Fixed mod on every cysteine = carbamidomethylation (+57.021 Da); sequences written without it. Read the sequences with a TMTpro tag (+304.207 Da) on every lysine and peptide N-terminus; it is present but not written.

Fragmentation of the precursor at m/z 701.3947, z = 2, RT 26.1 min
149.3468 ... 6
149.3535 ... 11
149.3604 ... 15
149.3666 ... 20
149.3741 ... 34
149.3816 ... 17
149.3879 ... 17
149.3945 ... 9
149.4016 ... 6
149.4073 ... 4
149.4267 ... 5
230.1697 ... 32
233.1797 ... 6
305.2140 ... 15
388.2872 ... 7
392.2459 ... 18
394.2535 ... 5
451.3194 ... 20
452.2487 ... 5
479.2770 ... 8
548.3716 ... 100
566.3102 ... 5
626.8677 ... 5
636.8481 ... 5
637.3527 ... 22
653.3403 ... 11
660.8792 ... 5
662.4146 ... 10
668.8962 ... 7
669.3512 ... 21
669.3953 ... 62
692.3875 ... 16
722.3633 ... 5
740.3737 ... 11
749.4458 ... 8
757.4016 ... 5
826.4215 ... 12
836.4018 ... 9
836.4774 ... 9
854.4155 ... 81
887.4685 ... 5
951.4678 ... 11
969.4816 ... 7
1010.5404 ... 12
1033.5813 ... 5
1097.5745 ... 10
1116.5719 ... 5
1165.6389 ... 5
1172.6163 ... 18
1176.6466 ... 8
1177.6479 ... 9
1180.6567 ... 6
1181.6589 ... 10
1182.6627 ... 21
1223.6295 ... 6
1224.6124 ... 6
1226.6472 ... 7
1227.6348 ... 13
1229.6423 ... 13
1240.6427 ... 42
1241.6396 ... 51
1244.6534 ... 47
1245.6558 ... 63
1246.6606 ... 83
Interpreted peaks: 305.2140 -> whole tag, 392.2459 -> b1, 451.3194 -> y1, 479.2770 -> b2, 548.3716 -> y2, 566.3102 -> b3, 653.3403 -> b4, 662.4146 -> y3, 692.3875 -> prec-H2O++, 722.3633 -> b5-H2O, 740.3737 -> b5, 749.4458 -> y4, 826.4215 -> a6, 836.4018 -> b6-H2O, 836.4774 -> y5, 854.4155 -> b6, 951.4678 -> b7, 1010.5404 -> y7
Candidate: SSSSSNPK (confidence 99%)
Theoretical neutral mass: 1400.7757 Da
Precursor mass error: -0.6 ppm
Share of listed intensity explained: 32%
Bonds covered: 7 of 7
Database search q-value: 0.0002
Organism: Homo sapiens
Observed mass: 1400.775 Da
Residues whose order the peaks leave open: none

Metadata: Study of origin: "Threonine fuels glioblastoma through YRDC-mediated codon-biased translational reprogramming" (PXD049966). Species of origin: Homo sapiens. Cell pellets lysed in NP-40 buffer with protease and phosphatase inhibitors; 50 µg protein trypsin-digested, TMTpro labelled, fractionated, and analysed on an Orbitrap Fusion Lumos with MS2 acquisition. Protein cleavage by trypsin. MS instrument: Orbitrap Fusion Lumos | fragmentation: HCD.